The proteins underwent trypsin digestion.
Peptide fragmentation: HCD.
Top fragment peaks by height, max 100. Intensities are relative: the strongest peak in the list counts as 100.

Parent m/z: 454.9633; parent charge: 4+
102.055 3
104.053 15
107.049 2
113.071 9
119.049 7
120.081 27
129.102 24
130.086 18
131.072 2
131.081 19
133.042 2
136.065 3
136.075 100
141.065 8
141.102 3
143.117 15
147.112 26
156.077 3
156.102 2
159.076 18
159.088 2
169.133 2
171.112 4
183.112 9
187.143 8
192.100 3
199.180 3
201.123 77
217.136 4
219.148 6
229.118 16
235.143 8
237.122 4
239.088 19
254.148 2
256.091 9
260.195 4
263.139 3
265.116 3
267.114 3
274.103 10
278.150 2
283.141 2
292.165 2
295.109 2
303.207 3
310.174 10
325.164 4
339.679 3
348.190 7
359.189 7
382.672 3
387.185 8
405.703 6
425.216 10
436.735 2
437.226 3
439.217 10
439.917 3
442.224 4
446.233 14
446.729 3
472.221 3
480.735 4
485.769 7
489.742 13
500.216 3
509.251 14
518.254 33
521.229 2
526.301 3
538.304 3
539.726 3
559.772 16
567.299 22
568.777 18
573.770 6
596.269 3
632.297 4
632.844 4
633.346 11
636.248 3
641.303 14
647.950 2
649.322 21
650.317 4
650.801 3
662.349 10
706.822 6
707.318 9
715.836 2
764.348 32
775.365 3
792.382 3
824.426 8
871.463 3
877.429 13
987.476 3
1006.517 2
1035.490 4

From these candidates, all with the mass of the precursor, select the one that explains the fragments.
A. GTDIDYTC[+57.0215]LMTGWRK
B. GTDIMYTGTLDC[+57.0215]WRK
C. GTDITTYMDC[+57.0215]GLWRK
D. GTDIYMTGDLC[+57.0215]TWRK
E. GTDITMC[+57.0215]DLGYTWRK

Candidate B.

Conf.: 0.99
Assigned peaks: 104.053: imm(M), 129.102: y1-H2O, 130.086: y1-NH3, 131.081: a2, 133.042: imm(C(cam)), 136.075: imm(Y), 141.065: b2-H2O, 147.112: y1, 159.076: b2, 201.123: int DI-CO, 229.118: int DI, 237.122: int YT-CO, 256.091: b3-H2O, 265.116: int YT, 267.114: int MY-CO, 274.103: b3, 295.109: int MY, 325.164: y4++, 359.189: a4, 382.672: y5++, 387.185: b4, 439.217: y6++, 480.735: y7-H2O++, 489.742: y7++, 500.216: b5-H2O, 509.251: y8-H2O++, 518.254: y8++, 559.772: y9-H2O++, 568.777: y9++, 632.297: y4-NH3, 641.303: y10-H2O++, 649.322: y4, 706.822: y11-H2O++, 707.318: y11-NH3++, 715.836: y11++, 764.348: y5, 877.429: y6, 1035.490: y8